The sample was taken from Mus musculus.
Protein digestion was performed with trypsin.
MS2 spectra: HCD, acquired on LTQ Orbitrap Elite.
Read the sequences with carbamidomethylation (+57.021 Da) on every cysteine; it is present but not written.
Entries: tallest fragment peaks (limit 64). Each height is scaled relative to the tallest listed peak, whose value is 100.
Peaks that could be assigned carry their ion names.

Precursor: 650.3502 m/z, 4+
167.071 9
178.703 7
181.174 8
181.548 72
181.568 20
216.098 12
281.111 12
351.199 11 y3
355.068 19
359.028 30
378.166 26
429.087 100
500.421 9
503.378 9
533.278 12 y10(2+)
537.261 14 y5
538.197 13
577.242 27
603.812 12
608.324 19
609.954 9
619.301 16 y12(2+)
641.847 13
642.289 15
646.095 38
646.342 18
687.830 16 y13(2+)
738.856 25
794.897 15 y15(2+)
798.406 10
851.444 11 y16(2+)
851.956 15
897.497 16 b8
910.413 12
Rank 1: GLQKEEIVLLTHGDSVDKVADGFK
Confidence: 0.90
Mods: none | Calculated monoisotopic mass: 2597.3701 Da | Explained intensity: 16% | Bonds covered: 7 of 23 | Protein match: GMP synthase [glutamine-hydrolyzing] (Gmps, Q3THK7) | Location: 142-165 | Taxon: Mus musculus | Observed mass: 2597.372 Da | Order not fixed by the main ion series: G1-V8, L10-T11, G13-D14, S15-V19, A20-D21, G22-K24